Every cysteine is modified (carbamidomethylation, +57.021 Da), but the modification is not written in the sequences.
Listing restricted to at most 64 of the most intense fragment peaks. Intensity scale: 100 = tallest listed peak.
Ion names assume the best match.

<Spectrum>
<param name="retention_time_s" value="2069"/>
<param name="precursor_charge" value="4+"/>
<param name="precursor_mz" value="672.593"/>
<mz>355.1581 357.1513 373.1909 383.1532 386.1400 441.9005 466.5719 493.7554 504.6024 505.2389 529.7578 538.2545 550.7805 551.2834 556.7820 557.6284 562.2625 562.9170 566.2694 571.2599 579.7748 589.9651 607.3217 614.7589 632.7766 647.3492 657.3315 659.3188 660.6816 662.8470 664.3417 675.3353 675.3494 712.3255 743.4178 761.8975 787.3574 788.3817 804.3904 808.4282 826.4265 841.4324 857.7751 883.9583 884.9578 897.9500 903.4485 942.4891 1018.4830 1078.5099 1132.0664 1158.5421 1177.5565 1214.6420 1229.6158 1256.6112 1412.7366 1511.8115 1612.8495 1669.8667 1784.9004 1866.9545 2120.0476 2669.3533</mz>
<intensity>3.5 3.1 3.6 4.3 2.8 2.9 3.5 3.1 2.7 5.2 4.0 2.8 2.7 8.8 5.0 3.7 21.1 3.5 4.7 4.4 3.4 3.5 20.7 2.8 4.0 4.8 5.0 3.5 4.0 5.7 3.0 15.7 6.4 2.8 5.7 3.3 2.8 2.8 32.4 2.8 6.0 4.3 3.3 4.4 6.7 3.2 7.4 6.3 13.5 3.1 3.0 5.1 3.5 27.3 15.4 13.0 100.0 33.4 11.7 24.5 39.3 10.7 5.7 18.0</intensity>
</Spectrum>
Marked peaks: 373.1909 [b3-NH3] | 493.7554 [y8++] | 504.6024 [y13+++] | 505.2389 [b4] | 538.2545 [b10++] | 550.7805 [y9++] | 562.2625 [b5] | 579.7748 [b11-H2O++] | 607.3217 [y10++] | 647.3492 [a6] | 657.3315 [b6-H2O] | 662.8470 [y11-NH3++] | 675.3494 [b6] | 743.4178 [y6] | 787.3574 [b7-NH3] | 804.3904 [b7] | 826.4265 [y15-H2O++] | 841.4324 [y7-NH3] | 883.9583 [y16-H2O++] | 903.4485 [b8] | 942.4891 [y17++] | 1018.4830 [b9] | 1158.5421 [b11-H2O] | 1412.7366 [y12] | 1511.8115 [y13] | 1612.8495 [y14] | 1669.8667 [y15] | 1784.9004 [y16] | 1866.9545 [y17-NH3]
Interpretation: KNFDGLEVDGTVAQINQDGQLNRR [99%]
Mods: none
Elemental formula: C112H183N37O40
Calculated mass: 2686.3423 Da
Cleavages seen: 13 of 23
Protein match: TonB-dependent outer membrane receptor ChvT (chvT, A0A0H3CCA6)
Position in protein: 178-201
Protein's organism: Caulobacter vibrioides

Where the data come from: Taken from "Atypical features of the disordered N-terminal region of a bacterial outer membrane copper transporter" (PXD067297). The biological material was derived from Caulobacter vibrioides NA1000. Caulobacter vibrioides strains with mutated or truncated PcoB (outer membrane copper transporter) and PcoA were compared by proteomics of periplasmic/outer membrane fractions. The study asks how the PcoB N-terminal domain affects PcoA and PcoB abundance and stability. Conditions of this sample: strain: NA1000; medium: PYE. The protease here was trypsin. Spectra from timsTOF Pro.